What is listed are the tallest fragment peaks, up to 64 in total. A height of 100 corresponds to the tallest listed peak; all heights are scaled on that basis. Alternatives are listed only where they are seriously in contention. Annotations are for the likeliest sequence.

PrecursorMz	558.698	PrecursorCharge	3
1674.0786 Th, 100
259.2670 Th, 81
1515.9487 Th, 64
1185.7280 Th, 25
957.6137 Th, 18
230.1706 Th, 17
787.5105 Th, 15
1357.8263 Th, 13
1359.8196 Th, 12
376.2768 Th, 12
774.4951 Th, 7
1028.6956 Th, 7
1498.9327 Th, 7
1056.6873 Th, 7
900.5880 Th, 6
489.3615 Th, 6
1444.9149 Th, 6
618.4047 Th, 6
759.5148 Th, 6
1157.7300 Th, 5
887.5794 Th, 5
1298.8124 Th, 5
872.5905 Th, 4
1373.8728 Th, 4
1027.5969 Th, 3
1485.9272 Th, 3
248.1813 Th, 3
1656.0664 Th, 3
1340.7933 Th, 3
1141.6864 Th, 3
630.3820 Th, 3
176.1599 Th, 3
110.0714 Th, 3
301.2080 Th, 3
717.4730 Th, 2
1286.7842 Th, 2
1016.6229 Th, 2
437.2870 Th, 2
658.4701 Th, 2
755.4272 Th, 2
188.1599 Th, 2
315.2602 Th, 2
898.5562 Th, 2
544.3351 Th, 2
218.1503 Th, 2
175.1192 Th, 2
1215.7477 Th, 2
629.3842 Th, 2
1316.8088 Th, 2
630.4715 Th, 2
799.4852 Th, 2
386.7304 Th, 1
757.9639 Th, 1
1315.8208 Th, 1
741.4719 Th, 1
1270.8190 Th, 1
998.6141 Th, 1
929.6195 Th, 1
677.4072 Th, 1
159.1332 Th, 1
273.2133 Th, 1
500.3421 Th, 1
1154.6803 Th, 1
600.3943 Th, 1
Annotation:
376.2768  y1
489.3615  y2
618.4047  y3
717.4730  y4
774.4951  y5
887.5794  y6
1016.6229  y7
1373.8728  y8
301.2080  b1
658.4701  b2
787.5105  b3
900.5880  b4
957.6137  b5
1056.6873  b6
1185.7280  b7
1298.8124  b8
600.3943  y3-H2O
998.6141  y7-H2O
273.2133  a1
630.4715  a2
759.5148  a3
929.6195  a5
1028.6956  a6
1157.7300  a7
1270.8190  a8
1674.0786  precursor
230.1706  cleaved tag
Likeliest peptide: [TMT6plex]-AK[TMT6plex]ELGVEIK[TMT6plex]
Conf.: 99%
Mods: a TMT 6/10/11-plex tag on the N-terminus, a TMT 6/10/11-plex tag on K2 and a TMT 6/10/11-plex tag on K9
Elemental formula: C68[13C]12H139N14[15N]3O20
Calculated mass: 1673.0696 Da
Explained intensity: 52%
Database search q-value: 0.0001
Protein: PTS system fructose-specific EIIABC component (fruA, P71012)
Protein's organism: Bacillus subtilis
Measured neutral mass: 1673.072 Da
Stretches of unproven order: none

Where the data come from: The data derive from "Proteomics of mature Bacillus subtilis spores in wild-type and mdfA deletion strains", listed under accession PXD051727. The sample was sourced from Bacillus subtilis PY79. Sample conditions: strain: PY79; material: mature spores; extract: high pH reversed-phase peptide fraction; fraction: 5. Digested with trypsin. Measurements were performed with Orbitrap Fusion as the instrument.